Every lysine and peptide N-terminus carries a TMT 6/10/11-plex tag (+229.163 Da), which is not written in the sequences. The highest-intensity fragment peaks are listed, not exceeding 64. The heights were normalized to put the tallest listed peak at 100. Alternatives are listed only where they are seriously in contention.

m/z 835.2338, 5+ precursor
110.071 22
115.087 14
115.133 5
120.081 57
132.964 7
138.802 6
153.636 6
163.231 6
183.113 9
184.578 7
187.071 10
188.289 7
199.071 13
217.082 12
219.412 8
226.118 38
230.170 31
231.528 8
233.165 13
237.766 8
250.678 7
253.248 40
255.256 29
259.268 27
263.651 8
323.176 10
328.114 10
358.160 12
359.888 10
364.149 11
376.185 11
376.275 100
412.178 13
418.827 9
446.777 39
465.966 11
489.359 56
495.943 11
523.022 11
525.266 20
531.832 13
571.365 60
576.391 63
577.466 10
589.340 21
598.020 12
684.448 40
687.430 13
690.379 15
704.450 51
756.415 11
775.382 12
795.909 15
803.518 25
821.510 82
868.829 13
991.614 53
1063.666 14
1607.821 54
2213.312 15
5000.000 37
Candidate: LLN(deam)LHAVADSNNDPQLADFIESEFLDEQVQSIK
Assignment confidence: very likely, 85%
Not ruled out: none found
Mods: deamidation on N3
Chemical formula: C179[13C]8H293N43[15N]2O62
Precursor mass error: -1.0 ppm
Cleavages seen: 13 of 32
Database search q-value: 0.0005
Source protein: Ferritin (KIW84_076769, A0A9D4W0Q4)
Residues: 190-222
Species: Pisum sativum
Residues the ladder does not order: L1-N3, S10-D13, P14-Q28
Explained peaks: 376.275 y1; 821.510 b5; 576.391 y3; 571.365 b3; 120.081 imm F; 489.359 y2; 1607.821 b13; 991.614 b7; 704.450 y4; 684.448 b4; 446.777 b6^2+; 226.118 internal PQ; 230.170 tag ion; 803.518 y5; 110.071 imm H; 589.340 b9^2+; 525.266 internal PQLAD; 199.071 internal ES-H2O; 687.430 y4-NH3; 531.832 b8^2+; 217.082 internal ES; 358.160 internal LDE; 364.149 internal SEF; 376.185 internal DFI; 187.071 internal AD

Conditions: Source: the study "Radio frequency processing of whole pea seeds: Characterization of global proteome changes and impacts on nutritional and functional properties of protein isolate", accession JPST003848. Sample organism: Lathyrus oleraceus subsp. oleraceus. Sample conditions: material: seed protein isolate. Cleaved with trypsin. These spectra were measured on Q Exactive.